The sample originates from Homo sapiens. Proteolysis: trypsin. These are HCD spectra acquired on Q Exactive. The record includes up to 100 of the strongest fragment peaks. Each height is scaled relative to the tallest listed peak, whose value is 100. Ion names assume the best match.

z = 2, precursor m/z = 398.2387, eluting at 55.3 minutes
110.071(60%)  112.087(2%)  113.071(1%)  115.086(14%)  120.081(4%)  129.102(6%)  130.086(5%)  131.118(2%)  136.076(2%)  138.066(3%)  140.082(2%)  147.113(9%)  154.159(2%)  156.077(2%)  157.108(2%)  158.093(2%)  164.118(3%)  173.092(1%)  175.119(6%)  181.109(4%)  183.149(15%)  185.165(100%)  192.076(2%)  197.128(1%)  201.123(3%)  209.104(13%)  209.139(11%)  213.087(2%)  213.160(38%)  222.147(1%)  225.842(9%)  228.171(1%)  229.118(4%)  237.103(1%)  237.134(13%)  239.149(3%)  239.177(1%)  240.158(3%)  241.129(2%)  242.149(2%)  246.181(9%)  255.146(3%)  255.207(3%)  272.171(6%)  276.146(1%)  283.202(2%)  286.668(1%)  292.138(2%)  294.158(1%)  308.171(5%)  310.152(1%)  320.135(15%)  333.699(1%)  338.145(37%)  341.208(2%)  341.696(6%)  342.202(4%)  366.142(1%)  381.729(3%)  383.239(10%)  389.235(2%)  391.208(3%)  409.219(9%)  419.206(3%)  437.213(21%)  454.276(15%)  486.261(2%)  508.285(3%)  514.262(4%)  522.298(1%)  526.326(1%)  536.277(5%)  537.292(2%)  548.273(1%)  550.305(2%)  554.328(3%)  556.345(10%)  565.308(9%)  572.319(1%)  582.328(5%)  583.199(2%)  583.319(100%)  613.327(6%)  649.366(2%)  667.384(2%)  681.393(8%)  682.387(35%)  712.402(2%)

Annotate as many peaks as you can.
147.113 = y1+; 246.181 = y2+; 383.239 = y3+; 454.276 = y4+; 583.319 = y5+; 682.387 = y6+; 341.696 = y6++; 213.160 = b2+; 342.202 = b3+; 649.366 = b6+; 129.102 = y1-H2O+; 130.086 = y1-NH3+; 228.171 = y2-H2O+; 565.308 = y5-H2O+; 185.165 = a2+; 389.235 = precursor-H2O++; 181.109 = int AH-CO; 201.123 = int VE-CO; 209.104 = int AH; 209.139 = int HV-CO; 229.118 = int VE; 237.134 = int HV; 308.171 = int AHV; 320.135 = int EAH-H2O; 338.145 = int EAH; 437.213 = int VEAH; 110.071 = Imm-H

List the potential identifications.
1. LVEAHVK, very high

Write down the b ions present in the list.
b2, b3 and b6.

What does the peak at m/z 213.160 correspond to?
m/z 213.160 is labelled b2+, which refers to the first 2 residues (LV), charge 1+.